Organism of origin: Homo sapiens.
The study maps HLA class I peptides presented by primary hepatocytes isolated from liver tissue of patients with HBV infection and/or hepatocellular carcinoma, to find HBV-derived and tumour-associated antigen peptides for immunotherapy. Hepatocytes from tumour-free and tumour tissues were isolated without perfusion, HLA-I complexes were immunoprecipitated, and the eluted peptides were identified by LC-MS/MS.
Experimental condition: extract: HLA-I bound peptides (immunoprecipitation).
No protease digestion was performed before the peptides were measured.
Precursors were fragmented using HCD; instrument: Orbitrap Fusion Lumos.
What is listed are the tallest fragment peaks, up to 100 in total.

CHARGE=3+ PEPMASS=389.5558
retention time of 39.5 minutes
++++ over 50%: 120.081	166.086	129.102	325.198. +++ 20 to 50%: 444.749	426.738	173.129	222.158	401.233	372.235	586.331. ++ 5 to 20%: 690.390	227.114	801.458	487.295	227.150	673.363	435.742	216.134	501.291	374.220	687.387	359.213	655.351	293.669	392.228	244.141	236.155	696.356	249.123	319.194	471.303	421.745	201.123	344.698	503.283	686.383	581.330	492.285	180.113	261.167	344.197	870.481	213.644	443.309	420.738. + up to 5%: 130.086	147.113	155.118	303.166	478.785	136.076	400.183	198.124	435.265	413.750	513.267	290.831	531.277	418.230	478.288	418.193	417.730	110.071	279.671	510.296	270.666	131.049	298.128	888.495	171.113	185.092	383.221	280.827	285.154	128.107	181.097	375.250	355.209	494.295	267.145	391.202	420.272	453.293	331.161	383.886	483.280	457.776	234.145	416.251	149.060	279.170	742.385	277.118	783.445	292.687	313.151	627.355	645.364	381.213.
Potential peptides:
#1 SRKVDSKSLF, very strong, 99%
Molecular formula: C51H87N15O16 | Precursor error: +0.0 ppm | Share of listed intensity explained: 56% | Bond coverage: 8 of 9
Labelled peaks:
imm F	120.081
y1	166.086
internal SL-28	173.129
internal SK-18	198.124
internal SL	201.123
internal SK	216.134
b2-17	227.114
b4-18(2+)	227.150
b4(2+)	236.155
b2	244.141
y2	279.170
b5-17(2+)	285.154
b5(2+)	293.669
internal SKS	303.166
internal DSK-18	313.151
internal DSK	331.161
b3-17	355.209
b3	372.235
b7-18(2+)	392.228
b7(2+)	401.233
internal SKSL	416.251
internal DSKS	418.193
b8-18(2+)	435.742
a4	443.309
b8(2+)	444.749
b4-18	453.293
b4	471.303
b9-18(2+)	492.285
y4	494.295
b9(2+)	501.291
y5	581.330
b5	586.331
a6	645.364
b6-18	655.351
b6	673.363
y6	696.356
b7-18	783.445
b7	801.458
b8-18	870.481
b8	888.495